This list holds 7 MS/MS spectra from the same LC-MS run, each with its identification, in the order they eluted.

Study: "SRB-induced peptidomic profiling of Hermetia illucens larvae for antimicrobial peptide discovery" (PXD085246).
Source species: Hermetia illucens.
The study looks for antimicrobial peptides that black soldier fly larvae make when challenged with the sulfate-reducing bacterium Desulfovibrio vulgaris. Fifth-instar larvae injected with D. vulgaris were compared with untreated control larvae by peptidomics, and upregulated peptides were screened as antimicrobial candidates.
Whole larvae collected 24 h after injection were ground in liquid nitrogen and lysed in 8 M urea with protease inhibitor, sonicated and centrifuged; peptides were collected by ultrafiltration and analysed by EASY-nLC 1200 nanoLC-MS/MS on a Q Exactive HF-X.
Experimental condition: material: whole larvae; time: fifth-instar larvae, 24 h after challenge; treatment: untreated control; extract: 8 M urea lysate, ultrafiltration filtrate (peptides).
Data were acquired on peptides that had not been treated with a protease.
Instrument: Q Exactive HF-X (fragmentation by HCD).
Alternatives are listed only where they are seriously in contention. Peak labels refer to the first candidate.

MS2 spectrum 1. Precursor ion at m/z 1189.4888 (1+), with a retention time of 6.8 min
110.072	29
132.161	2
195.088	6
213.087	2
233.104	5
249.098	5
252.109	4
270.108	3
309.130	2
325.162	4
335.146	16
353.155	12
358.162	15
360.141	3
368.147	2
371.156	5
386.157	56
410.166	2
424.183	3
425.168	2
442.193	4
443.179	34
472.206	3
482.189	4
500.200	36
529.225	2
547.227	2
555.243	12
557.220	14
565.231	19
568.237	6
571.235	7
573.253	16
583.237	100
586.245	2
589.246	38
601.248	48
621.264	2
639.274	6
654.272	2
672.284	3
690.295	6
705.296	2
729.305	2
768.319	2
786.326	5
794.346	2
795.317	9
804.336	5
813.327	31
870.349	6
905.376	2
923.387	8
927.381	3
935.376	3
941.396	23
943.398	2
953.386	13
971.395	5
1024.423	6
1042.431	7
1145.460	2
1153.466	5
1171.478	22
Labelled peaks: 589.246: y6; 690.295: y7; 804.336: y9; 941.396: y10; 249.098: b2; 386.157: b3; 443.179: b4; 500.200: b5; 601.248: b6; 813.327: b8; 870.349: b9; 971.395: b10; 1042.431: b11; 571.235: y6-H2O; 672.284: y7-H2O; 729.305: y8-H2O; 786.326: y9-H2O; 923.387: y10-H2O; 583.237: b6-H2O; 795.317: b8-H2O; 953.386: b10-H2O; 1024.423: b11-H2O; 358.162: a3; 472.206: a5; 573.253: a6; 943.398: a10; 1171.478: prec-H2O; 195.088: internal-HG; 213.087: internal-PD; 252.109: internal-HGG; 270.108: internal-PDG; 353.155: internal-HGGT; 371.156: internal-GTPD; 442.193: internal-PDGTA; 110.072: Imm-H
Peptide: (pyro)-QHHGGTPDGTAE [0.99]
Theoretical neutral mass: 1188.4796 Da
Protein: Pupal cuticle protein Edg-78E (HERILL_LOCUS13155, A0A7R8V147)
Protein positions: 17-28

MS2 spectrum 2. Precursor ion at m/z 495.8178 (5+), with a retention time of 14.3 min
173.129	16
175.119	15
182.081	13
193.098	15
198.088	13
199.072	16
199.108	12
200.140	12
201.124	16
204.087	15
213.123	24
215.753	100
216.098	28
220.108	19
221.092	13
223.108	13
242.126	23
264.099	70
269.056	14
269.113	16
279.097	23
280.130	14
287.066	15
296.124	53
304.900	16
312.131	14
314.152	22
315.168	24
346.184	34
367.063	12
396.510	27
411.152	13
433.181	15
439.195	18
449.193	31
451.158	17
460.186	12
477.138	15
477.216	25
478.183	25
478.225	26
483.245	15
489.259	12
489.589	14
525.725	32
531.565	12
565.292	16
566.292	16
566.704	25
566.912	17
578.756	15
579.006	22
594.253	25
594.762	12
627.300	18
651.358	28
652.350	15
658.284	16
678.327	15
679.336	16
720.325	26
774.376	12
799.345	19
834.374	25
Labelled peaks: 175.119: y1; 346.184: y3; 483.245: y4; 242.126: y4++; 627.300: y6; 314.152: y6++; 799.345: y8; 525.725: y11++; 594.253: y12++; 396.510: y12+++; 658.284: y14++; 439.195: y14+++; 531.565: y17+++; 221.092: b2; 460.186: y9-NH3++; 193.098: a2
Peptide: YGIRDYDGGYGAHGGHGDGSHGNR [0.90]
Theoretical neutral mass: 2474.0496 Da
Protein: Uncharacterized protein (HERILL_LOCUS1418, A0A7R8UC95)
Protein positions: 18-41

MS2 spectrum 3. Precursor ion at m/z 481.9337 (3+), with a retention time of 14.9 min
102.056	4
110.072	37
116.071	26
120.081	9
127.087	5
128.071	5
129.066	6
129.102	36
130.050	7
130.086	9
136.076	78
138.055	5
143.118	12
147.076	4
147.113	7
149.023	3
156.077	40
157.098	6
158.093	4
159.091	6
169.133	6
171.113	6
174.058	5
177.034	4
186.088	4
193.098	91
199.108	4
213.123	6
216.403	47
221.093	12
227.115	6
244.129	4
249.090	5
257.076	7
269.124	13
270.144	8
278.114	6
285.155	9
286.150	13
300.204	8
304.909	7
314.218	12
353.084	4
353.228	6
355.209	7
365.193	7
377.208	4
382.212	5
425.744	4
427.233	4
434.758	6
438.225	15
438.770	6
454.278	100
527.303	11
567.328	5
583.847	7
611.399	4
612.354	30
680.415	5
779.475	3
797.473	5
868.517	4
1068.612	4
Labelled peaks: 156.077: y1; 227.115: y2; 355.209: y3; 611.399: y5; 797.473: y6; 868.517: y7; 434.758: y7++; 527.303: y9++; 583.847: y10++; 612.354: y11++; 221.093: b2; 278.114: b3; 193.098: a2; 143.118: internal-GL-CO; 158.093: internal-NA-CO; 171.113: internal-GL; 186.088: internal-NA; 285.155: internal-GLN; 110.072: Imm-H; 136.076: Imm-Y; 159.091: Imm-W
Peptide: GYGLNAAWKKKAH [0.99]
Theoretical neutral mass: 1442.7783 Da

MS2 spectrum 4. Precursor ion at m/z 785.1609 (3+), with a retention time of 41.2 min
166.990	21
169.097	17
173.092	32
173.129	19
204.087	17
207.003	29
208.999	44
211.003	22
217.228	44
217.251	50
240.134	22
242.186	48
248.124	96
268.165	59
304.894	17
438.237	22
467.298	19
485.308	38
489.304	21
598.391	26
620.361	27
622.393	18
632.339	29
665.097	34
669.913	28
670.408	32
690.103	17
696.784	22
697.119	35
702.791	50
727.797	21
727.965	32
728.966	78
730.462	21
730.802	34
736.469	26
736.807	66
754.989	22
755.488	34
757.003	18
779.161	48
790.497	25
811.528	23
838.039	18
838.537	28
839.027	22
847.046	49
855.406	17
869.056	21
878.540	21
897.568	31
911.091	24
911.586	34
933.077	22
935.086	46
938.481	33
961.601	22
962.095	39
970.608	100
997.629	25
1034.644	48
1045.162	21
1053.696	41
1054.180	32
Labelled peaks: 248.124: y2; 489.304: y4; 878.540: y15++; 935.086: y16++; 970.608: y17++; 1034.644: y18++; 690.103: y18+++; 727.797: y19+++; 173.092: b2; 485.308: b5; 598.391: b6; 755.488: b14++; 869.056: b16++; 933.077: b17++; 1053.696: b19++; 961.601: y17-H2O++; 962.095: y17-NH3++; 268.165: b3-H2O; 467.298: b5-H2O; 1045.162: b19-NH3++; 779.161: prec-H2O+++
Peptide: ATLKAISIRLKSVKNIQKITQ [0.90]
Theoretical neutral mass: 2352.4580 Da
Protein: ATP synthase subunit gamma (HERILL_LOCUS341, A0A7R8UA68)
Protein positions: 2-22

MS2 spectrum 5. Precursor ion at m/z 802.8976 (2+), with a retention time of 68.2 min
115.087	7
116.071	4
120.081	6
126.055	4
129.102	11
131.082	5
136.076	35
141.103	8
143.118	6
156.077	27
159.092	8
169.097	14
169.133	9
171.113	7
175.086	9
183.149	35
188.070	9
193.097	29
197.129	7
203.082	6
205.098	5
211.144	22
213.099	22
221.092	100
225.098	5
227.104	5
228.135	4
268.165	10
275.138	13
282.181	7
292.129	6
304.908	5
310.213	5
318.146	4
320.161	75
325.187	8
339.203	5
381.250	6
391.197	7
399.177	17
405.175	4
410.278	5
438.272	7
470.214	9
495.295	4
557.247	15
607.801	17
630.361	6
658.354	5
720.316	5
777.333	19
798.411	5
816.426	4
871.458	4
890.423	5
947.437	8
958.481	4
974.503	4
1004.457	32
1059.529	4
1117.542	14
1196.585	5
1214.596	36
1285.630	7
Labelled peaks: 156.077: y1; 213.099: y2; 399.177: y3; 470.214: y4; 557.247: y5; 720.316: y6; 777.333: y7; 890.423: y8; 947.437: y9; 1004.457: y10; 1117.542: y11; 1214.596: y12; 607.801: y12++; 1285.630: y13; 221.092: b2; 320.161: b3; 391.197: b4; 658.354: b7; 1196.585: y12-H2O; 203.082: b2-H2O; 193.097: a2; 630.361: a7; 141.103: internal-AP-CO; 143.118: internal-VA-CO; 169.097: internal-AP; 171.113: internal-VA; 183.149: internal-PL-CO; 211.144: internal-PL; 228.135: internal-LGG; 268.165: internal-VAP; 282.181: internal-APL; 325.187: internal-PLGG; 339.203: internal-APLG; 381.250: internal-VAPL; 438.272: internal-PLGGL; 495.295: internal-PLGGLG; 136.076: Imm-Y; 159.092: Imm-W
Peptide: GYVAPLGGLGYSAWGH [0.99]
Theoretical neutral mass: 1603.7783 Da

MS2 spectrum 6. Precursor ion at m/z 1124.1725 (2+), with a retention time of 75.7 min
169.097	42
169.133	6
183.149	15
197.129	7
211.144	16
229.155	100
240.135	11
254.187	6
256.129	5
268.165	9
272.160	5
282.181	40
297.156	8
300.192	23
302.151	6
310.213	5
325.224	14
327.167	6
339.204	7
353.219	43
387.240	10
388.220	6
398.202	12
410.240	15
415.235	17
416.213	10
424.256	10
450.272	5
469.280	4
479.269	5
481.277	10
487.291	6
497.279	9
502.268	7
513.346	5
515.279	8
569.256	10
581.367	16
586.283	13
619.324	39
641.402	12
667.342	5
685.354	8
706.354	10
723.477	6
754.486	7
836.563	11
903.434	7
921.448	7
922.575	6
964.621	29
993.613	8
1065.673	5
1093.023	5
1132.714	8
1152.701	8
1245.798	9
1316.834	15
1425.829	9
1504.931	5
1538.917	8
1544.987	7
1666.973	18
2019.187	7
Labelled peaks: 229.155: y2; 300.192: y3; 581.367: y6; 1544.987: y16; 416.213: b5; 515.279: b6; 1425.829: b15; 1538.917: b16; 1666.973: b18; 2019.187: b22; 211.144: y2-H2O; 282.181: y3-H2O; 1316.834: y14-H2O; 327.167: b4-H2O; 398.202: b5-H2O; 685.354: b8-H2O; 388.220: a5; 487.291: a6; 240.135: internal-APA; 272.160: internal-SIA; 297.156: internal-GAPA; 339.204: internal-IGAP; 353.219: internal-APAI; 450.272: internal-PAIAP
Peptide: GSSIAVSTPIIKTGIIGAPAIAPL [0.90]
Theoretical neutral mass: 2246.3250 Da
Protein: Uncharacterized protein (HERILL_LOCUS3992, A0A7R8YPL2)
Protein positions: 60-83

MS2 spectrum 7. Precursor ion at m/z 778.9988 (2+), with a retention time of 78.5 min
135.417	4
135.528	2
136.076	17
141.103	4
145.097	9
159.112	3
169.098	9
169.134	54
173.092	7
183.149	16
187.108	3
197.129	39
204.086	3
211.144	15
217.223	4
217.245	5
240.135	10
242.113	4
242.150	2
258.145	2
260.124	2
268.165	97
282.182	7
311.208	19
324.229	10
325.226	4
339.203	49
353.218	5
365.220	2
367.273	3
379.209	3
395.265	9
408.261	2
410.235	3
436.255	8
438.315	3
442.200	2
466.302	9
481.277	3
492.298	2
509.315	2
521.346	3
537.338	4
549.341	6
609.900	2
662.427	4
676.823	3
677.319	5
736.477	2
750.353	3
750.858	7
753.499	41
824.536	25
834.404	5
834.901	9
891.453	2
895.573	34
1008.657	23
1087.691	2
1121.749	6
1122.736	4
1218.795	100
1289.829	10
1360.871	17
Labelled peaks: 753.499: y7; 824.536: y8; 895.573: y9; 1008.657: y10; 1121.749: y11; 1218.795: y12; 609.900: y12++; 1289.829: y13; 1360.871: y14; 197.129: b2; 268.165: b3; 339.203: b4; 436.255: b5; 549.341: b6; 662.427: b7; 736.477: y7-NH3; 169.134: a2; 311.208: a4; 408.261: a5; 521.346: a6; 141.103: internal-AP-CO; 169.098: internal-AP; 183.149: internal-PI-CO; 211.144: internal-PI; 240.135: internal-AAP; 242.150: internal-VAA; 282.182: internal-API; 324.229: internal-PIL; 353.218: internal-AAPI; 395.265: internal-APIL; 466.302: internal-PILAA
Peptide: PVAAPILAAPAARLLL [0.99]
Theoretical neutral mass: 1555.9814 Da
Protein: Uncharacterized protein (HERILL_LOCUS5691, A0A7R8ULH2)
Protein positions: 93-108